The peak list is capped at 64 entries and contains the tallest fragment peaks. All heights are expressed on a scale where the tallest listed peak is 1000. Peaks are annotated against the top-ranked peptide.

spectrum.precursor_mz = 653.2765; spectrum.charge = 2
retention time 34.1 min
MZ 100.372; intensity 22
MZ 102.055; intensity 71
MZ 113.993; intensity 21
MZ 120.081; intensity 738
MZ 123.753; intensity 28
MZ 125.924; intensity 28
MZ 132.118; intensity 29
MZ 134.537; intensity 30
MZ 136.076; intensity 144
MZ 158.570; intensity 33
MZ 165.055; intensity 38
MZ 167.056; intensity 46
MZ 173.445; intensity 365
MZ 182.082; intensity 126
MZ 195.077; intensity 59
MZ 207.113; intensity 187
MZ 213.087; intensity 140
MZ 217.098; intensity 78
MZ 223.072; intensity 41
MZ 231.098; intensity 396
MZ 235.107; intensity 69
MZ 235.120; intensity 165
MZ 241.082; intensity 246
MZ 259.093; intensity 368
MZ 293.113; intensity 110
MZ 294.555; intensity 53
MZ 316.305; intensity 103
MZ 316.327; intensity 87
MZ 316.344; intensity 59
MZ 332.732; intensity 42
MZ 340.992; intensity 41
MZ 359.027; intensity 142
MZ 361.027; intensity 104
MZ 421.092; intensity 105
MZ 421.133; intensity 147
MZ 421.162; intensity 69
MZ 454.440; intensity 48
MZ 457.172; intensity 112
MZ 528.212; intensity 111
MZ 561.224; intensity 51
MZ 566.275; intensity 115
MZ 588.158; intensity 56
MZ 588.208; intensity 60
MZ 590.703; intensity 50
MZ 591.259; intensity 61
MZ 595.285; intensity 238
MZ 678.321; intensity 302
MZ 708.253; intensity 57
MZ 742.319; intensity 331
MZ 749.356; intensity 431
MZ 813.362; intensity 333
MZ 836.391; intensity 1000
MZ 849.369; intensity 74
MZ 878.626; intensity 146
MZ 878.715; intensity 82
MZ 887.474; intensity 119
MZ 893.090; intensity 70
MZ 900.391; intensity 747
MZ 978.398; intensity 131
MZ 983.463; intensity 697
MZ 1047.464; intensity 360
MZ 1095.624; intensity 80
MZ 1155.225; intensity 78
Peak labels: 102.055 [a1]; 120.081 [immonium F]; 136.076 [immonium Y]; 182.082 [y1]; 207.113 [int FS-CO]; 217.098 [int FS-H2O]; 231.098 [a2]; 235.107 [int FS]; 241.082 [b2-H2O]; 259.093 [b2]; 293.113 [y2-NH3]; 595.285 [y4]; 678.321 [y5-CH4SO]; 742.319 [y5]; 749.356 [y6-CH4SO]; 813.362 [y6]; 836.391 [y7-CH4SO]; 900.391 [y7]; 978.398 [b8-H2O]; 983.463 [y8-CH4SO]; 1047.464 [y8]
Sequence: EEFSAM(ox)REQY
How sure: 99%
Modified residues: oxidation on M6 | Elemental formula: C55H80N14O21S | Mass error: +3.2 ppm | Share of listed intensity explained: 68% | Bonds covered: 6 of 9 | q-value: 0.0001 | Species: Homo sapiens | Residues the ladder does not order: R7-Q9

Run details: The sample comes from Homo sapiens. No enzymatic digestion preceded the measurement of these peptides. Data were collected on Orbitrap Fusion.